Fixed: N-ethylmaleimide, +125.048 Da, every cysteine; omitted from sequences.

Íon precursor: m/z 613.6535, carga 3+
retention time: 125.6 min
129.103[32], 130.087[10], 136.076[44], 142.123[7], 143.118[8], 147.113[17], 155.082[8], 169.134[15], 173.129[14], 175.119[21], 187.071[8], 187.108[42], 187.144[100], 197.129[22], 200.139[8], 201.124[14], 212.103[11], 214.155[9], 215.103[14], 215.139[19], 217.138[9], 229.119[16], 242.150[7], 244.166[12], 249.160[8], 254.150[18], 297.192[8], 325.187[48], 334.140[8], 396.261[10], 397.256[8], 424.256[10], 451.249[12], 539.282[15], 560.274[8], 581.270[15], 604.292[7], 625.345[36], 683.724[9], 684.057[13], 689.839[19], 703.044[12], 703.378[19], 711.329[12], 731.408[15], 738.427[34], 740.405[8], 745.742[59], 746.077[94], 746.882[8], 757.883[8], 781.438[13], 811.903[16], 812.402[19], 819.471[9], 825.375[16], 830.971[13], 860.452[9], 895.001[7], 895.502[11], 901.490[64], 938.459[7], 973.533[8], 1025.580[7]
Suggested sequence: [+26.0157]-LGQVDGDNIYINNHLK
Confidence: good
Lower-ranked matches: none
Theoretical neutral mass: 1837.9323 Da
Intensity explained: 36%
Backbone bonds with an ion: 11 of 15
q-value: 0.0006
Species: Drosophila melanogaster
Neutral mass: 1837.939 Da
Explained peaks: 129.103 (y1-H2O) | 130.087 (y1-NH3) | 136.076 (immonium Y) | 147.113 (y1) | 169.134 (a2) | 197.129 (b2) | 297.192 (a3) | 325.187 (b3) | 396.261 (a4) | 397.256 (y3) | 424.256 (b4) | 451.249 (y7^2) | 539.282 (b5) | 625.345 (y5) | 711.329 (b7) | 738.427 (y6) | 757.883 (y13^2) | 825.375 (b8) | 901.490 (y7) | 938.459 (b9)

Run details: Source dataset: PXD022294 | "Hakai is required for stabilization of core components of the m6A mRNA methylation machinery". Taxon: Drosophila melanogaster. Conditions of this sample: strain: S2R+; material: cells; genotype: control knockdown (lacZ dsRNA). Peptides were produced with trypsin as the protease. The measurements used Q Exactive Plus as the mass spectrometer and HCD for fragmentation.